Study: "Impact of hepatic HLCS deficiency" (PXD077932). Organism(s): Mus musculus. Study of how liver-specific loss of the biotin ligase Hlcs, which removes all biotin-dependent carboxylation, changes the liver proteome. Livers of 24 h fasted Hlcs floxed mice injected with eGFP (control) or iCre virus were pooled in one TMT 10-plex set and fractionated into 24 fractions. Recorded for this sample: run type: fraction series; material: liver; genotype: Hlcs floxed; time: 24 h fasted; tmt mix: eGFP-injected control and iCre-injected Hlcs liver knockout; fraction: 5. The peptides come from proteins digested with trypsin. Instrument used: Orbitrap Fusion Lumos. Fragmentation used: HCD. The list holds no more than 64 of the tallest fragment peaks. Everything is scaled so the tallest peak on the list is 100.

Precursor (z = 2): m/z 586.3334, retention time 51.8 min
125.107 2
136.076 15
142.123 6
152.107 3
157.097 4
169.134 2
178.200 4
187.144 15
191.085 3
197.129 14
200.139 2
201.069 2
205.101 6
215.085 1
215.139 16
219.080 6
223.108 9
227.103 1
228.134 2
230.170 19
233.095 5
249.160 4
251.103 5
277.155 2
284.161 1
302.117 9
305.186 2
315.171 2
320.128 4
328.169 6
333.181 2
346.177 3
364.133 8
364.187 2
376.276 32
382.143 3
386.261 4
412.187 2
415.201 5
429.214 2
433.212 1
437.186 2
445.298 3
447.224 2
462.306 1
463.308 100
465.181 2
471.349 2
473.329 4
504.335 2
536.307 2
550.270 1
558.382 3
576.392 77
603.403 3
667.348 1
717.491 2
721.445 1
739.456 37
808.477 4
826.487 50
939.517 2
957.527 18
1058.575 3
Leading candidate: LTMSYLSK(+229.16) - firm, 99%
Chemical formula: C50[13C]4H91N10[15N]O15S
Bonds covered: 7 of 7
Protein: Urocanate hydratase (Uroc1, Q8VC12)
Protein positions: 140-147
Organism: Mus musculus
Neutral mass: 1170.652 Da
Peak assignments: 376.276 y(1) | 463.308 y(2) | 576.392 y(3) | 739.456 y(4) | 826.487 y(5) | 957.527 y(6) | 1058.575 y(7) | 215.139 b(2) | 346.177 b(3) | 433.212 b(4) | 445.298 y(2)-H2O | 558.382 y(3)-H2O | 721.445 y(4)-H2O | 808.477 y(5)-H2O | 939.517 y(6)-H2O | 197.129 b(2)-H2O | 328.169 b(3)-H2O | 415.201 b(4)-H2O | 187.144 a(2) | 191.085 int. MS-CO | 201.069 int. MS-H2O | 205.101 int. TM-CO | 215.085 int. TM-H2O | 219.080 int. MS | 223.108 int. SY-CO | 233.095 int. TM | 249.160 int. YL-CO | 251.103 int. SY | 277.155 int. YL | 302.117 int. TMS-H2O | 320.128 int. TMS | 364.133 int. MSY-H2O | 364.187 int. SYL | 382.143 int. MSY | 136.076 imm Y | 230.170 tag ion